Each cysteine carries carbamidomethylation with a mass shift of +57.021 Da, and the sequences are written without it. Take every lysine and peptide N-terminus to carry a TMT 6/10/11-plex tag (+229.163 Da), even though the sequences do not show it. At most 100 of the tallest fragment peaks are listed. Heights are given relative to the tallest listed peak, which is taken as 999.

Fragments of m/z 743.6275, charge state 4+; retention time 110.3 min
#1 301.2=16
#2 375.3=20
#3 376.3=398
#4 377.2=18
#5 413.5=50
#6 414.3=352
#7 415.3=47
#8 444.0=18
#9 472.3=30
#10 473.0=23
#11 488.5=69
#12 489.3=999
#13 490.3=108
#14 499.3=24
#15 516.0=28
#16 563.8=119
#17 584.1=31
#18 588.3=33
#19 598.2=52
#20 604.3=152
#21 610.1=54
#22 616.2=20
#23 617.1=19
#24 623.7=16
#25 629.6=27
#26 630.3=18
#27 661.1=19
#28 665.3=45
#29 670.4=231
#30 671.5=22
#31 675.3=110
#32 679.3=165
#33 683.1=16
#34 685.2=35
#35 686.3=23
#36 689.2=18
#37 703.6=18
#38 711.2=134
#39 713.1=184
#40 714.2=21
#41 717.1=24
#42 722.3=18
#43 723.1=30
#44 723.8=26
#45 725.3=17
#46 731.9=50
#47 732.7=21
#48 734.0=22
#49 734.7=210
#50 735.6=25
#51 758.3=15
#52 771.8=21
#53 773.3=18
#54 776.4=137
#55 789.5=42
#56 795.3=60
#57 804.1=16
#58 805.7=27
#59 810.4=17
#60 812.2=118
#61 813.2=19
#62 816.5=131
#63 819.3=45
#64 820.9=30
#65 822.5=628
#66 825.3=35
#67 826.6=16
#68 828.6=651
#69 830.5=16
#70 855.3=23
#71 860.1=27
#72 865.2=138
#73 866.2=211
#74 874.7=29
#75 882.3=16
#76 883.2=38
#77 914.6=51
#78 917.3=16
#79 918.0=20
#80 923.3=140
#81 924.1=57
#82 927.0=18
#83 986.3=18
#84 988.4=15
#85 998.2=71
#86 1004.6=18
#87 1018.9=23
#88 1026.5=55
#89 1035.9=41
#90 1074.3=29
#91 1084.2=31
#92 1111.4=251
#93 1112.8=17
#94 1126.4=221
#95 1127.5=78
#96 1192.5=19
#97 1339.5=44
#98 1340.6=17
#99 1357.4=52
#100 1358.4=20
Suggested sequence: AIPPGCGDEPEEEDESILDTVIK
Estimated probability: 99%
Molecular formula: C122[13C]8H209N27[15N]2O47S
Calculated monoisotopic mass: 2970.4785 Da
Precursor error: +0.8 ppm
Cleavages seen: 6 of 22
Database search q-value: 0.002
Precursor neutral mass: 2970.481 Da
What each peak is: [(376.3, "y1"), (489.3, "y2"), (588.3, "y3"), (923.3, "y14(2+)"), (1074.3, "y17(2+)"), (414.3, "b2"), (825.3, "b6"), (1126.4, "b9"), (563.8, "b9(2+)"), (472.3, "y2-NH3"), (377.2, "y1+i"), (415.3, "b2+i"), (490.3, "y2+i"), (1127.5, "b9+i")]

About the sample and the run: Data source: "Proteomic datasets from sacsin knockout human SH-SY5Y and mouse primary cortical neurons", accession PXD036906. The specimen is from Mus musculus. Peptides were produced with trypsin as the protease. Precursors were fragmented using CID. Fragment m/z values are accurate only to about 0.5.